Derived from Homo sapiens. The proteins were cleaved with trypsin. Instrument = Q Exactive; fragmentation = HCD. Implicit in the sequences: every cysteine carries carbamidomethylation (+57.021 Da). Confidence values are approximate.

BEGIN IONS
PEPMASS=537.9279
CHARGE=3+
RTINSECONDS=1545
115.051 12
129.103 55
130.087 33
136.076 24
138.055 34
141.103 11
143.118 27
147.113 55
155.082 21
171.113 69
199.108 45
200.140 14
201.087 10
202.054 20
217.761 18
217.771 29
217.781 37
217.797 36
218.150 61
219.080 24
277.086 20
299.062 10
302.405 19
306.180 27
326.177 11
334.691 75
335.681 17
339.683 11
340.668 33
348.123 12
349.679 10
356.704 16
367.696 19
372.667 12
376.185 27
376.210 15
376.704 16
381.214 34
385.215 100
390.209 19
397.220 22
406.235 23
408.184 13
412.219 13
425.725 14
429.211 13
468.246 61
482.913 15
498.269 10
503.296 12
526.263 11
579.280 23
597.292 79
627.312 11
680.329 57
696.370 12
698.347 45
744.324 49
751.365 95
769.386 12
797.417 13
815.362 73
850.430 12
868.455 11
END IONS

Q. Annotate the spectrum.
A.
y1 147.113
y2 218.150
y3 381.214
y4 468.246
y5 597.292
y6 744.324
y6++ 372.667
y7 815.362
y7++ 408.184
b2 199.108
b4 498.269
b5 627.312
b6 698.347
b6++ 349.679
b7 797.417
b8 868.455
y1-H2O 129.103
y1-NH3 130.087
y2-H2O 200.140
y5-H2O 579.280
y6-CH4SO 680.329
y6-CH4SO++ 340.668
y7-CH4SO 751.365
y7-CH4SO++ 376.185
y8-CH4SO 850.430
b7-H2O++ 390.209
b8-H2O++ 425.725
a2 171.113
internal PG 155.082
internal EA 201.087
internal AM[+15.9949] 219.080
internal M[+15.9949]E 277.086
internal AM[+15.9949]E 348.123
internal PGK[+114.0429] 397.220
internal GK[+114.0429]E 429.211
internal PGK[+114.0429]E 526.263
internal PGK[+114.0429]EAV 696.370
imm(Y) 136.076

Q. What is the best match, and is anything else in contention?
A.
1) TPGK[+114.0429]EAVAM[+15.9949]ESYAK (prob. 0.99)

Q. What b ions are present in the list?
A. b2, b4, b5, b6, b7 and b8.

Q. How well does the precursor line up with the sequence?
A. Calculation gives m/z 537.9276, hence an error of +0.5 ppm.

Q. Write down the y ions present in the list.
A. y1, y2, y3, y4, y5, y6 and y7.

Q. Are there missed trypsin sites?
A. Count: 0.